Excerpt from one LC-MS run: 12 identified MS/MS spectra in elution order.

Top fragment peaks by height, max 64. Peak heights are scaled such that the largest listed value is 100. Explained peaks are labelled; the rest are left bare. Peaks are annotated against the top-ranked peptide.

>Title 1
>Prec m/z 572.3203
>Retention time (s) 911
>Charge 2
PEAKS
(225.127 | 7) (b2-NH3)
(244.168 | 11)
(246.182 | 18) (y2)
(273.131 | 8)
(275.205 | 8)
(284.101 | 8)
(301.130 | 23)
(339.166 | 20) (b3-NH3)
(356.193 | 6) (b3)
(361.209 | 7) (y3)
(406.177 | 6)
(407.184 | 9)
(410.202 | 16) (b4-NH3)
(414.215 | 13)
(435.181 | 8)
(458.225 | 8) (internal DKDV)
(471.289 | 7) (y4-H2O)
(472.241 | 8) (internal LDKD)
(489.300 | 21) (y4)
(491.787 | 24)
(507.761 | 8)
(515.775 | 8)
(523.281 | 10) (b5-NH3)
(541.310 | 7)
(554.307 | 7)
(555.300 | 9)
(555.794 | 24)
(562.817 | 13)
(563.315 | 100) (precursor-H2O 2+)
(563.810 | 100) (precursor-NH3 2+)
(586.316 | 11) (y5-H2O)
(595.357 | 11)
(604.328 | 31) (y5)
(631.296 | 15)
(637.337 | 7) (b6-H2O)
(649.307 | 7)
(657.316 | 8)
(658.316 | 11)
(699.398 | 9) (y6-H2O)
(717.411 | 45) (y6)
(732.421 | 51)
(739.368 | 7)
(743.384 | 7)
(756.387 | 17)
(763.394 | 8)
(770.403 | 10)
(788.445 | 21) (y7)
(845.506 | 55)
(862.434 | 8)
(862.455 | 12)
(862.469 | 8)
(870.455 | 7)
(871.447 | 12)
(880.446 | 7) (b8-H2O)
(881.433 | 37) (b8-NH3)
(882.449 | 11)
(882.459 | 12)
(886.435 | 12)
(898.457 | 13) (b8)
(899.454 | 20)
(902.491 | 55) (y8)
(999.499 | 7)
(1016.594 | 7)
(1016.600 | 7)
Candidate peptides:
* QLNALDKDVK 99%

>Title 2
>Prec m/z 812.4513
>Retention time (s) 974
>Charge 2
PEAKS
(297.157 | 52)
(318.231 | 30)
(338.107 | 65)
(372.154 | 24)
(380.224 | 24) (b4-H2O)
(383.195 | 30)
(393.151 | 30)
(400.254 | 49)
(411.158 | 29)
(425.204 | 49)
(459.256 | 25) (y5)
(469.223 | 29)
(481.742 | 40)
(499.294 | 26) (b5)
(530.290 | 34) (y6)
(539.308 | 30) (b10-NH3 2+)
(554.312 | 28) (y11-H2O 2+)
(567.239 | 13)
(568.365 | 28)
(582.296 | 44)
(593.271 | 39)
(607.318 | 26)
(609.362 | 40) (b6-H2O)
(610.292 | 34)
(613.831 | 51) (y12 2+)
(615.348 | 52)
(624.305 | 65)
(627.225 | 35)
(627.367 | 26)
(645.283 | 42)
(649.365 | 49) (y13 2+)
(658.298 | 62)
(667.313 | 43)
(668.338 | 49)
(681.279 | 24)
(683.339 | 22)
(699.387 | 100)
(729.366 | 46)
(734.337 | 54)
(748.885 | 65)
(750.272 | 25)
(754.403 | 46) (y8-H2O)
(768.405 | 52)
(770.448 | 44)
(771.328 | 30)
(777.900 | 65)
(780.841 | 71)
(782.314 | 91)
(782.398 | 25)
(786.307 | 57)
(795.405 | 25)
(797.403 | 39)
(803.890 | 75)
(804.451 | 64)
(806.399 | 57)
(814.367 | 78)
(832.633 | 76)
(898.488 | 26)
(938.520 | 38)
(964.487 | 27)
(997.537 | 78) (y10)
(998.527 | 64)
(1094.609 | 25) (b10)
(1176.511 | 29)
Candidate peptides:
* VQVATKPQEIAPGGTK 90%

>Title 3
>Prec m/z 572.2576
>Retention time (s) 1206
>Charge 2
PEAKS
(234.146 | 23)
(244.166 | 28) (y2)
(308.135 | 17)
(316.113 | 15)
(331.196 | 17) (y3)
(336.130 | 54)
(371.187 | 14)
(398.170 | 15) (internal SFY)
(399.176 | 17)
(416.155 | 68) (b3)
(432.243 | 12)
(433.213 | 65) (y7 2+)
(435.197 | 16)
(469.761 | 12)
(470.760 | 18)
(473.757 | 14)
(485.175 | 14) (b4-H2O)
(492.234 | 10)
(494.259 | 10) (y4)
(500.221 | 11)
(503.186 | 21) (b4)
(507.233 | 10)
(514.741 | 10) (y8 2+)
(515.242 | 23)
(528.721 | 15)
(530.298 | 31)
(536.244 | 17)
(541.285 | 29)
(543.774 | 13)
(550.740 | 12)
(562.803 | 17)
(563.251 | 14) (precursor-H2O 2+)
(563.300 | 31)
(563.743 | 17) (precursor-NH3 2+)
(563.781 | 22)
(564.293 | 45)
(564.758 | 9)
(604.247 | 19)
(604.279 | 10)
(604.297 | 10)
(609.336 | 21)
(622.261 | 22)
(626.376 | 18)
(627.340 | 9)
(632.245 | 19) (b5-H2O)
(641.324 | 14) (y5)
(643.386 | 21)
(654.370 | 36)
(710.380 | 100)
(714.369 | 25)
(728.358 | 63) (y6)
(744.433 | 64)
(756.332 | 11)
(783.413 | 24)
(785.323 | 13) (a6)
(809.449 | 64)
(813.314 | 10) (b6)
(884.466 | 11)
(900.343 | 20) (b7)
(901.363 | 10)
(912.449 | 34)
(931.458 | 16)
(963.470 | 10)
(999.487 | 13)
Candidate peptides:
* DYHSFYSPK 99%

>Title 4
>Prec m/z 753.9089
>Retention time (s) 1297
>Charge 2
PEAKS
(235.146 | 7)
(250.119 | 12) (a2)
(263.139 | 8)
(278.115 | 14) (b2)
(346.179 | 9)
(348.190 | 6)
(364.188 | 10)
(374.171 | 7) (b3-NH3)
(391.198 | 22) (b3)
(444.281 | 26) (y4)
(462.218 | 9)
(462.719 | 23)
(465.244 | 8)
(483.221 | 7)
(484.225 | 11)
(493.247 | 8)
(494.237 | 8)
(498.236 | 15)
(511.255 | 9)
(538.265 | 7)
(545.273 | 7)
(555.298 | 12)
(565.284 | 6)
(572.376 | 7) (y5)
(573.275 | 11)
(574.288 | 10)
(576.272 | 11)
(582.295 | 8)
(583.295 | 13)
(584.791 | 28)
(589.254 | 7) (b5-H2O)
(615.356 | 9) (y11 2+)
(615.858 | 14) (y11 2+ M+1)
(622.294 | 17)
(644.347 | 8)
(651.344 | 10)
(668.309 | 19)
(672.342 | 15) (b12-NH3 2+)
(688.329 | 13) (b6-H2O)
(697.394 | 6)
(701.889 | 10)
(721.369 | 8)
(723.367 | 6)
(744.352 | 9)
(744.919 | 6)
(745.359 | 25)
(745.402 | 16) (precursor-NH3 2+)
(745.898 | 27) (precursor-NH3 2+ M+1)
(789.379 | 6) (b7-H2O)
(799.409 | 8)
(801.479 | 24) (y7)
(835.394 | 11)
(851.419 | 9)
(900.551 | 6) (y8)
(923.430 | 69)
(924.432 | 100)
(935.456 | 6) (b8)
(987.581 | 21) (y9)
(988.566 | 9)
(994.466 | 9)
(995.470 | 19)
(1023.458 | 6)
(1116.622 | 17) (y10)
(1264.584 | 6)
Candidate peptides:
* NYLESVTQKPTVK 99%
Probably co-isolated: YVTFAPSAPGHDSR, charge 2, m/z 752.86; its peaks: 263.139 -> b2, 364.188 -> b3, 511.255 -> b4, 582.295 -> b5, 668.309 -> y6, 923.430 -> y9, 994.466 -> y10

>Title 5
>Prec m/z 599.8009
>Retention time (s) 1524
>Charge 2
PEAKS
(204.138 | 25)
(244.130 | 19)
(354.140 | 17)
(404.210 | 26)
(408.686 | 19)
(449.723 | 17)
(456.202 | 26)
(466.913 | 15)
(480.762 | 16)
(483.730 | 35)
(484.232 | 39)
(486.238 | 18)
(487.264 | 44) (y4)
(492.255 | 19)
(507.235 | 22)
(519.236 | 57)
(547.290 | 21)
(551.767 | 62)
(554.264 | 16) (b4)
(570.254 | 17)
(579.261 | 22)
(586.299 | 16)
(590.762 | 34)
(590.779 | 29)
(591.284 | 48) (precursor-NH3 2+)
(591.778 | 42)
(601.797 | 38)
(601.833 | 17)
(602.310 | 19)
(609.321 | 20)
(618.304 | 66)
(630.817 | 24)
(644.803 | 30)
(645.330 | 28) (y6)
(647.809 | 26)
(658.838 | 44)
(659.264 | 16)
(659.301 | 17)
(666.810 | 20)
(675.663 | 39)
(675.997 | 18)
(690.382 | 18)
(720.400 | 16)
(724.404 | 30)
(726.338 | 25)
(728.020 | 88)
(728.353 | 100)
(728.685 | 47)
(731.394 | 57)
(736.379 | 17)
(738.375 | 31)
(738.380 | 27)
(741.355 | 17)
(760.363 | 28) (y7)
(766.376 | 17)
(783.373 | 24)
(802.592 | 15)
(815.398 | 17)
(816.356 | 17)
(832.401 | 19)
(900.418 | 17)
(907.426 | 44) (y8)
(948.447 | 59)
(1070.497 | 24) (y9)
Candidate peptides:
* KYFDASPWGK 90%

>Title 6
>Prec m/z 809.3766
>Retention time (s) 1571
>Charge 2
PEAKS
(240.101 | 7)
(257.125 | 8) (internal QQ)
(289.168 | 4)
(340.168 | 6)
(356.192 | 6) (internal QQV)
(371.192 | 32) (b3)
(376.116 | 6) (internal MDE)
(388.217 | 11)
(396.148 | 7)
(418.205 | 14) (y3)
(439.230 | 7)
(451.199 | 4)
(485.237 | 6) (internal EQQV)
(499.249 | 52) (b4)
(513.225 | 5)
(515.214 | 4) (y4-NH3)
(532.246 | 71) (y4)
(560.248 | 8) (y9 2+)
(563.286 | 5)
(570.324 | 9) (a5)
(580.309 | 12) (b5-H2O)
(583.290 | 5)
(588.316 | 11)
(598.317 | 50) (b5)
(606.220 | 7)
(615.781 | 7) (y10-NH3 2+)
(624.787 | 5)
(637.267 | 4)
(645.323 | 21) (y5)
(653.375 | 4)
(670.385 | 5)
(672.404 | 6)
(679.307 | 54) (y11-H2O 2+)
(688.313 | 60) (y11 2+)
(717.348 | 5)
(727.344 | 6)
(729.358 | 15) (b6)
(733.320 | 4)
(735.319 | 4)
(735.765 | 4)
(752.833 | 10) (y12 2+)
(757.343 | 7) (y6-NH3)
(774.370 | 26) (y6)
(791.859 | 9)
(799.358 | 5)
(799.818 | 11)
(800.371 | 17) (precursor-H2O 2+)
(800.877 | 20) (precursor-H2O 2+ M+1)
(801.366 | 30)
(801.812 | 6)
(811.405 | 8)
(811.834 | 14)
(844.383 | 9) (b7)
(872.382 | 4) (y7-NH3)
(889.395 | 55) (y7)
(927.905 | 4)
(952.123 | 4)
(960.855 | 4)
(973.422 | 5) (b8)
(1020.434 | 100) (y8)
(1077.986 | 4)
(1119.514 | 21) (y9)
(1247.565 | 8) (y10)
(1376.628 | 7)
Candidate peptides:
* IEQQVMDEINENR 99%

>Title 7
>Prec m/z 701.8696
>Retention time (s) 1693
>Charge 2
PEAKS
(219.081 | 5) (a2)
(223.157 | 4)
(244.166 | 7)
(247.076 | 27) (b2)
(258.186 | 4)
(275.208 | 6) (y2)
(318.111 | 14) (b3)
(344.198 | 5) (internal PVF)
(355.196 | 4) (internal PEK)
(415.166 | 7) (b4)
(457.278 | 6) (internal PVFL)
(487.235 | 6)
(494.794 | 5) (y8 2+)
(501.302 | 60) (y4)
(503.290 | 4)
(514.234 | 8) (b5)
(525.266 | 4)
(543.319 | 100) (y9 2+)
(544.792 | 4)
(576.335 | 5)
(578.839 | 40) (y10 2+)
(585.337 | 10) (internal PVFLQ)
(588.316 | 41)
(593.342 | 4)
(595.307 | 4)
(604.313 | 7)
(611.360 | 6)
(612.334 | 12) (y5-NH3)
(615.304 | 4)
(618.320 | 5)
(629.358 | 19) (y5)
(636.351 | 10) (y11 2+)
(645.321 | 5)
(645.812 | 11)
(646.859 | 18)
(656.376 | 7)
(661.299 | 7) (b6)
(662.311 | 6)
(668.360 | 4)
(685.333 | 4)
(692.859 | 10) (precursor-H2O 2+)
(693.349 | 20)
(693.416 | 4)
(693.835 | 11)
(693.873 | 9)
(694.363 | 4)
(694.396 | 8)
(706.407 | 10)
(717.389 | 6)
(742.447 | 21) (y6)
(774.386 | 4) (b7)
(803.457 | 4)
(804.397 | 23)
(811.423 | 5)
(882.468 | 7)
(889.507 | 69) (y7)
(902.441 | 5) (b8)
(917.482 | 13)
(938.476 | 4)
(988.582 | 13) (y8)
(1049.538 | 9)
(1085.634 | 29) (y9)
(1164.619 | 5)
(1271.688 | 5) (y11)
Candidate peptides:
* MDAPVFLQPEKK 99%

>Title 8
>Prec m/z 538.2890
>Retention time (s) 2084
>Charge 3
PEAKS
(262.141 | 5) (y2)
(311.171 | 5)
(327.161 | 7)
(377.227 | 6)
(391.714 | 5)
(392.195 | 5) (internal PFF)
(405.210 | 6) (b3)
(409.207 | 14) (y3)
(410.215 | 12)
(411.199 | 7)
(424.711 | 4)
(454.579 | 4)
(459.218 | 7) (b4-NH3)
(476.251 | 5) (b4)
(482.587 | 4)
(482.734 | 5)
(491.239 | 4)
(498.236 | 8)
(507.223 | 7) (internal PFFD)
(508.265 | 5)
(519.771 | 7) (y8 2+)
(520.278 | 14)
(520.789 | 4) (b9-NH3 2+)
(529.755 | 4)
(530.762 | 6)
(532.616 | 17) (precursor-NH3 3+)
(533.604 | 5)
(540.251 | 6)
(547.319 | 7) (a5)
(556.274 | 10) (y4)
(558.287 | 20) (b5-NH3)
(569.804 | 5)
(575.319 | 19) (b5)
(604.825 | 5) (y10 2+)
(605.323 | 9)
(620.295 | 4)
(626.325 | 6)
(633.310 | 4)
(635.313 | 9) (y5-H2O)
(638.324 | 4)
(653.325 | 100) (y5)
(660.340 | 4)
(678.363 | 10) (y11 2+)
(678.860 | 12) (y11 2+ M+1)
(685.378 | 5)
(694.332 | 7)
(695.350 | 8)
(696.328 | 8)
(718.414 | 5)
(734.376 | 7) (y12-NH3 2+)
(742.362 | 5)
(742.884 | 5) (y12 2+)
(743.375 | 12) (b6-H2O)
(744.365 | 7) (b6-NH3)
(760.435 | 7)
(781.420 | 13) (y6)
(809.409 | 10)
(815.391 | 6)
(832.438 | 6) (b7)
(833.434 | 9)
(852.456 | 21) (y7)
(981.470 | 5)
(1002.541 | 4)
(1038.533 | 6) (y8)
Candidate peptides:
* KEFAVWAKPFFDK 99%

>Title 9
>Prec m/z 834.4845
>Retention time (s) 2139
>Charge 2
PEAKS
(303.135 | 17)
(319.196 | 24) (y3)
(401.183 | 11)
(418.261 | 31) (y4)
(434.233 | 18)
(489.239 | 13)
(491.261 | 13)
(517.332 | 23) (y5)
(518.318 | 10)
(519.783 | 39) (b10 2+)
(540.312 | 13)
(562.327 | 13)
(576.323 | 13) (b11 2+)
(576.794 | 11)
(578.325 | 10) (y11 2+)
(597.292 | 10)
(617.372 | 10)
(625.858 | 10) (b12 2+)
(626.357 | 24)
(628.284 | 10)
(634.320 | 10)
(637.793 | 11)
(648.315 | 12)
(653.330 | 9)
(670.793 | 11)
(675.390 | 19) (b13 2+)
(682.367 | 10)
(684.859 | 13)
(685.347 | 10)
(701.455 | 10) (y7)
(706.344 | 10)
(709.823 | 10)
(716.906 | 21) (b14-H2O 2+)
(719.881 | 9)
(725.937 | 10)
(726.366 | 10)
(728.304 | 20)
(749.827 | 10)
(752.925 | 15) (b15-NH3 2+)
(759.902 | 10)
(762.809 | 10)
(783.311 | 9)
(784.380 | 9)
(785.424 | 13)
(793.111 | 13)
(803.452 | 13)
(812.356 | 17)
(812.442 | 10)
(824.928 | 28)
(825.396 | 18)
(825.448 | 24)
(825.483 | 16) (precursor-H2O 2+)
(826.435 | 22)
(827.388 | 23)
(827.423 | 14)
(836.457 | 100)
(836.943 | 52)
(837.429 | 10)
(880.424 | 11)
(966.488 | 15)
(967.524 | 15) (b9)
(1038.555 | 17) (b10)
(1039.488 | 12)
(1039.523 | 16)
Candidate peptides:
* SVGIRPLEDAIVVTAK 90%

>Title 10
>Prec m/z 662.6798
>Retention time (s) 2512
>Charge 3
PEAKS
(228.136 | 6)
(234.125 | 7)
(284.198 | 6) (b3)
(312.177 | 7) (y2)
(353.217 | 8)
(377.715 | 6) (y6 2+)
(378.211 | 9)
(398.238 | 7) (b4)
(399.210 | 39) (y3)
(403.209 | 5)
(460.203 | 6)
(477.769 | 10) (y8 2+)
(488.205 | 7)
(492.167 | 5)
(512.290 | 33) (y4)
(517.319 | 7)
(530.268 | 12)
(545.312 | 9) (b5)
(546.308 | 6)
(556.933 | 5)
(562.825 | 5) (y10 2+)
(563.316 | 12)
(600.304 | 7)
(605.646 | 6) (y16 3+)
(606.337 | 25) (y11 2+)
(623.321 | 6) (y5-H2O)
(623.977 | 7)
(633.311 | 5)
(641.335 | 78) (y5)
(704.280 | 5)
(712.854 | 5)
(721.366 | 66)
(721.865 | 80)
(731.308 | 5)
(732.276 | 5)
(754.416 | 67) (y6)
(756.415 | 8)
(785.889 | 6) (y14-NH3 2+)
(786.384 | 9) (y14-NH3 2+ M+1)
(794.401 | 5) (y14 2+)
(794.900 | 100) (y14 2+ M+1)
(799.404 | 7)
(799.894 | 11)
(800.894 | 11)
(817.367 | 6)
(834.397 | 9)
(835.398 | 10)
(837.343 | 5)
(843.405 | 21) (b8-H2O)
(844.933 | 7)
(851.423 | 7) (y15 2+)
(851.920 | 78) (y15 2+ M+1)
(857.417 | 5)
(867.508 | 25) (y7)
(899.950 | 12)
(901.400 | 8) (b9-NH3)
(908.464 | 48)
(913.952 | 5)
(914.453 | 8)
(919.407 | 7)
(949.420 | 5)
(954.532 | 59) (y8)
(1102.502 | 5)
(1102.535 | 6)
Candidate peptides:
* AVLNFNDSGLSILEISHR at M+1 90%

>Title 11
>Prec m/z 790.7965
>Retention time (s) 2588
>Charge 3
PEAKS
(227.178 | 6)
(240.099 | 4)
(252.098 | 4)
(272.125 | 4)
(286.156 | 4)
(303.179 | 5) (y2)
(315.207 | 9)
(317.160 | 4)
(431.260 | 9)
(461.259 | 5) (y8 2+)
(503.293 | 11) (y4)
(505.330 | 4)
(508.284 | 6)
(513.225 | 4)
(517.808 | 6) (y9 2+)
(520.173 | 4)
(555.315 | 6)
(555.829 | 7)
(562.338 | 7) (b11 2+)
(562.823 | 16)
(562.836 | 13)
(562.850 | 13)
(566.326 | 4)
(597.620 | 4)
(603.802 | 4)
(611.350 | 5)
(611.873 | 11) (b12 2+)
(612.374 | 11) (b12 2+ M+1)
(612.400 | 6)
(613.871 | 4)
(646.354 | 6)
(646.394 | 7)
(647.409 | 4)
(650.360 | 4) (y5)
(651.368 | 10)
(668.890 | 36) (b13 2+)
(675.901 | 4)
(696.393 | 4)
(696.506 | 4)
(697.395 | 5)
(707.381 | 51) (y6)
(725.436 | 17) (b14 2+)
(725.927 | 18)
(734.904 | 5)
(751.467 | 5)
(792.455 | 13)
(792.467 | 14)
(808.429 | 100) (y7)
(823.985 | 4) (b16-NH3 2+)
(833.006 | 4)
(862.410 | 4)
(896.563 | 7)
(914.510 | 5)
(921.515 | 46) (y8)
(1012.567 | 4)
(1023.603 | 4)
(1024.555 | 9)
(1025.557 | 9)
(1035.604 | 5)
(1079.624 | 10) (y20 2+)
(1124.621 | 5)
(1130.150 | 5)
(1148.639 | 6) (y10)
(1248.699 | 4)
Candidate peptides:
* IVVSKPGTLLDVNLLTGFSIQR 90%

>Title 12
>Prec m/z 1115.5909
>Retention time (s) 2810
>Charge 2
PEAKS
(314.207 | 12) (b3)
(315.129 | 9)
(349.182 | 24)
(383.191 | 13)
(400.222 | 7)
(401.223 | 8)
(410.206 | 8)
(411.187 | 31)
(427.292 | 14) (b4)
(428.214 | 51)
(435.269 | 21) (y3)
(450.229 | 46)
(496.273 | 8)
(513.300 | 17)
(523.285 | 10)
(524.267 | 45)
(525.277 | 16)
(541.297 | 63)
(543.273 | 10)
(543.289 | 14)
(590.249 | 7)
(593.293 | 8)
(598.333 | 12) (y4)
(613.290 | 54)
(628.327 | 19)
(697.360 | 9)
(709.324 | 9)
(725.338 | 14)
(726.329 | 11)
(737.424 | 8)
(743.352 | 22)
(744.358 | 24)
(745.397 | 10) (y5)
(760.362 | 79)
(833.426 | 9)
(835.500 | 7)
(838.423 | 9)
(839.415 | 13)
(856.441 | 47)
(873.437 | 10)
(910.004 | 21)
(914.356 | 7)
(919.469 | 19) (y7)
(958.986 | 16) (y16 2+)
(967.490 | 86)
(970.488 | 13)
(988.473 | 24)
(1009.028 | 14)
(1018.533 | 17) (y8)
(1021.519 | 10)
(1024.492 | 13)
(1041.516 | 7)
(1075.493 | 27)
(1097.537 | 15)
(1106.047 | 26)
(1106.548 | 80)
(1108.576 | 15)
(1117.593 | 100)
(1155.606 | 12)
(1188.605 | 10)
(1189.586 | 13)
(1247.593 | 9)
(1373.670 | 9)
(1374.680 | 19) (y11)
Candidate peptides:
* TIVITDNVQDIVSSFYFLR 90%
Probably co-isolated: QADLISDINALSDIFYTSSR, charge 2, m/z 1115.05; its peaks: 315.129 -> b3, 349.182 -> y3, 428.214 -> b4, 450.229 -> y4, 541.297 -> b5, 613.290 -> y5, 628.327 -> b6, 743.352 -> b7, 760.362 -> y6, 856.441 -> b8, 970.488 -> b9, 988.473 -> y8, 1041.516 -> b10, 1373.670 -> y12

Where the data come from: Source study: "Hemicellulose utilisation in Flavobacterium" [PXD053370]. The sample under study is from Flavobacterium sp. F52. Experimental condition: strain: DSM2064 (UW101); material: whole cells; medium: minimal A medium with xyloglucan. Digestion was done with trypsin. Measurements were performed with Orbitrap Fusion as the instrument.